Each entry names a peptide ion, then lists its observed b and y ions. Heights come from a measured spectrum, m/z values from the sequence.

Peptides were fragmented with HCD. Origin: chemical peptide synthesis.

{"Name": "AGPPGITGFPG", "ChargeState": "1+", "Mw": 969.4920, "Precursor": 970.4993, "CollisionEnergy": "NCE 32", "masses": [226.119, 320.160, 377.182, 380.193, 478.230, 493.277, 594.325, 651.346, 745.388, 842.441], "heights": [7, 28, 7, 12, 14, 26, 20, 17, 23, 100], "label": ["b_3", "y_3", "y_4", "b_5", "y_5", "b_6", "b_7", "b_8", "y_8", "y_9"]}

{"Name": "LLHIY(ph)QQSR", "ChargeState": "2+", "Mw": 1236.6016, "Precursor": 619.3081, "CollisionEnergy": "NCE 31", "masses": [175.119, 227.175, 262.151, 364.234, 390.210, 477.318, 506.224, 518.268, 562.766, 720.348, 761.298, 874.382, 1011.441], "heights": [5, 1, 2, 24, 1, 3, 100, 4, 12, 1, 29, 34, 12], "label": ["y_1", "b_2", "y_2", "b_3", "y_3", "b_4", "y_7(2+)", "y_4", "y_8(2+)", "b_5", "y_5", "y_6", "y_7"]}

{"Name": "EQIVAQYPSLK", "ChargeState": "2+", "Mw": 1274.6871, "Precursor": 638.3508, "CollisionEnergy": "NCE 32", "masses": [147.113, 258.108, 260.197, 347.229, 371.193, 444.282, 607.345, 735.404, 806.441, 905.509, 1018.593], "heights": [22, 70, 7, 7, 21, 100, 37, 24, 99, 77, 37], "label": ["y_1", "b_2", "y_2", "y_3", "b_3", "y_4", "y_5", "y_6", "y_7", "y_8", "y_9"]}

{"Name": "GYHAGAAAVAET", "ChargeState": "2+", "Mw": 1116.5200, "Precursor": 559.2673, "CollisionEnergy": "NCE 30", "masses": [120.066, 249.108, 320.145, 350.164, 358.151, 399.698, 419.214, 429.188, 435.217, 486.210, 557.247, 628.284, 699.321, 798.389, 869.426, 998.469], "heights": [45, 13, 6, 13, 14, 21, 1, 13, 9, 4, 14, 30, 100, 86, 56, 13], "label": ["y_1", "y_2", "y_3", "b_8(2+)", "b_3", "b_9(2+)", "y_4", "b_4", "b_10(2+)", "b_5", "b_6", "b_7", "b_8", "b_9", "b_10", "b_11"]}

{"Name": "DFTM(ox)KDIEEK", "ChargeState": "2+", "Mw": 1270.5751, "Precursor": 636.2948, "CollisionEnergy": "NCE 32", "masses": [147.113, 263.103, 276.155, 364.150, 381.206, 405.198, 454.723, 498.721, 505.247, 511.186, 518.282, 578.781, 633.309, 639.281, 754.308, 761.404, 867.392, 908.439, 996.434, 1009.487, 1125.477], "heights": [91, 84, 100, 33, 6, 28, 25, 2, 89, 5, 60, 58, 67, 8, 35, 78, 17, 42, 20, 45, 6], "label": ["y_1", "b_2", "y_2", "b_3", "y_6(2+)", "y_3", "y_7(2+)", "b_8(2+)", "y_8(2+)", "b_4", "y_4", "y_9(2+)", "y_5", "b_5", "b_6", "y_6", "b_7", "y_7", "b_8", "y_8", "b_9"]}

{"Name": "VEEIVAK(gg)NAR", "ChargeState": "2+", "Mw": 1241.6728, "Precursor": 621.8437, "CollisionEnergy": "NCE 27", "masses": [175.119, 229.118, 246.156, 337.191, 358.161, 360.199, 386.725, 471.245, 507.788, 570.313, 572.309, 602.337, 641.350, 673.374, 772.442, 883.488, 885.526, 997.531, 1014.569, 1068.568, 1143.612], "heights": [5, 48, 4, 2, 62, 15, 5, 30, 15, 8, 12, 28, 3, 89, 100, 4, 34, 1, 51, 2, 5], "label": ["y_1", "b_2", "y_2", "y_5(2+)", "b_3", "y_3", "y_6(2+)", "b_4", "y_8(2+)", "b_5", "y_9(2+)", "y_4", "b_6", "y_5", "y_6", "b_7", "y_7", "b_8", "y_8", "b_9", "y_9"]}

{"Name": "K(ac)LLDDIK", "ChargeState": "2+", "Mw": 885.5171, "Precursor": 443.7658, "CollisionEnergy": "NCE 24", "masses": [147.113, 260.197, 284.197, 375.224, 397.281, 490.251, 512.308, 603.335, 627.335, 716.419, 740.419], "heights": [25, 100, 56, 8, 17, 17, 7, 91, 38, 22, 2], "label": ["y_1", "y_2", "b_2", "y_3", "b_3", "y_4", "b_4", "y_5", "b_5", "y_6", "b_6"]}

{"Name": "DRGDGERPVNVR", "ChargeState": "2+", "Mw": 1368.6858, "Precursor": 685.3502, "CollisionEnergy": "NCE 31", "masses": [175.119, 272.135, 329.157, 444.184, 463.762, 549.786, 584.352, 598.294, 627.837, 630.248, 740.453, 786.349, 926.517, 1098.565, 1195.581], "heights": [13, 7, 4, 40, 7, 14, 16, 43, 100, 12, 12, 4, 36, 4, 3], "label": ["y_1", "b_2", "b_3", "b_4", "y_8(2+)", "y_10(2+)", "y_5", "b_11(2+)", "y_11(2+)", "b_6", "y_6", "b_7", "y_8", "y_10", "b_11"]}

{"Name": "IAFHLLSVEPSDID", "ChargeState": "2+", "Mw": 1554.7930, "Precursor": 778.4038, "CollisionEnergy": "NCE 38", "masses": [134.045, 185.128, 247.129, 332.197, 441.266, 469.256, 546.241, 582.340, 695.424, 782.456, 881.524, 1010.567, 1309.679], "heights": [6, 3, 21, 5, 28, 69, 23, 100, 46, 23, 13, 41, 6], "label": ["y_1", "b_2", "y_2", "b_3", "b_8(2+)", "b_4", "y_5", "b_5", "b_6", "b_7", "b_8", "b_9", "b_12"]}

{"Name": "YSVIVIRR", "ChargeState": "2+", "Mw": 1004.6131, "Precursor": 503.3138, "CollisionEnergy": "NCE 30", "masses": [175.119, 251.103, 272.190, 328.732, 331.220, 350.171, 378.266, 421.782, 444.304, 463.255, 543.373, 562.324, 656.457, 755.525, 831.509, 842.557], "heights": [100, 41, 5, 21, 8, 21, 46, 43, 23, 14, 39, 4, 41, 18, 46, 16], "label": ["y_1", "b_2", "y_4(2+)", "y_5(2+)", "y_2", "b_3", "y_6(2+)", "y_7(2+)", "y_3", "b_4", "y_4", "b_5", "y_5", "y_6", "b_7", "y_7"]}

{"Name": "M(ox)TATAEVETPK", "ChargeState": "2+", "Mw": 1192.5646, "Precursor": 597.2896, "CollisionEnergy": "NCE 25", "masses": [147.113, 244.166, 249.090, 320.127, 345.213, 421.175, 437.729, 474.256, 492.212, 573.324, 621.255, 702.367, 720.323, 773.404, 849.366, 874.452, 945.489, 950.414, 1046.536], "heights": [1, 24, 77, 25, 17, 12, 2, 10, 4, 20, 4, 27, 2, 48, 3, 100, 87, 4, 14], "label": ["y_1", "y_2", "b_2", "b_3", "y_3", "b_4", "y_8(2+)", "y_4", "b_5", "y_5", "b_6", "y_6", "b_7", "y_7", "b_8", "y_8", "y_9", "b_9", "y_10"]}